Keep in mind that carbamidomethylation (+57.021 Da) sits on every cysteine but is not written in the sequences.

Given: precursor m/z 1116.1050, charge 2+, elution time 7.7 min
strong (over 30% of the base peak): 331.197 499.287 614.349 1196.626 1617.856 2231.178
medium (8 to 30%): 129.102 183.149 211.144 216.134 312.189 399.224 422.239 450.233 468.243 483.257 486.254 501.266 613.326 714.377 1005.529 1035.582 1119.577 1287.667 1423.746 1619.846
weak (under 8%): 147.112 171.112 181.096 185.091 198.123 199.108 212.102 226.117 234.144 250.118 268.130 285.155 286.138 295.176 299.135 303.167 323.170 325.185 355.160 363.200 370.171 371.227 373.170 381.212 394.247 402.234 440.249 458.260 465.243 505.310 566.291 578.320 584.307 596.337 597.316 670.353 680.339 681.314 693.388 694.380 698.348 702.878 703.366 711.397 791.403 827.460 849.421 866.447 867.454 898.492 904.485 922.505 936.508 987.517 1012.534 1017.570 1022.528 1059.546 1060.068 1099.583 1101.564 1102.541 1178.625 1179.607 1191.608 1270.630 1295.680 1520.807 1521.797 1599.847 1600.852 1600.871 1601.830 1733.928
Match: LPTSSKPPGAVPSNALTNPAPSK
Probability correct: 0.99
Mods: none | Formula: C98H163N27O32 | Theoretical neutral mass: 2230.1957 Da | Error: -0.1 ppm | Backbone bonds with an ion: 21 of 22 | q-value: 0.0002 | Precursor neutral mass: 2230.195 Da | Stretches of unproven order: G9-A10
Peak labels: {"129.102": "y1-H2O", "147.112": "y1", "171.112": "int. AV", "181.096": "int. PT-H2O", "183.149": "a2", "185.091": "int. PS", "199.108": "int. PT", "211.144": "b2", "212.102": "int. NP", "216.134": "y2-H2O", "226.117": "int. PGA", "234.144": "y2", "268.130": "int. PTS-H2O", "285.155": "int. SSK-H2O", "286.138": "int. PTS", "299.135": "int. PSN", "303.167": "int. SSK", "312.189": "b3", "323.170": "int. PPGA", "325.185": "int. PGAV", "331.197": "y3", "370.171": "int. PSNA", "371.227": "a4", "373.170": "int. PTSS", "381.212": "b4-H2O", "399.224": "b4", "402.234": "y4", "422.239": "int. PPGAV", "458.260": "a5", "468.243": "b5-H2O", "483.257": "int. PSNAL", "486.254": "b5", "499.287": "y5", "501.266": "int. PTSSK", "596.337": "b6-H2O", "597.316": "b6-NH3", "613.326": "y6", "614.349": "b6", "693.388": "b7-H2O", "694.380": "b7-NH3", "702.878": "b15^2", "703.366": "y15-H2O^2", "711.397": "b7", "714.377": "y7", "827.460": "y8", "898.492": "y9", "936.508": "b10", "1012.534": "y10", "1017.570": "b11-H2O", "1035.582": "b11", "1059.546": "y22^2", "1099.583": "y11", "1178.625": "y12-H2O", "1179.607": "y12-NH3", "1196.626": "y12", "1295.680": "y13", "1423.746": "y15", "1520.807": "y16", "1521.797": "y16 isotope", "1599.847": "y17-H2O", "1600.852": "y17-H2O isotope", "1600.871": "b17-H2O", "1601.830": "b17-NH3", "1617.856": "y17"}

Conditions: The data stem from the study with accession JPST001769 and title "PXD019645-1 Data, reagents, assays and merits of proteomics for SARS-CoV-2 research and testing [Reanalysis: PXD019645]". The data also served to build spectral libraries for DIA and PRM assays of SARS-CoV-2 proteins. Enzymatic digestion was performed using trypsin. Which instrument? Orbitrap Fusion Lumos.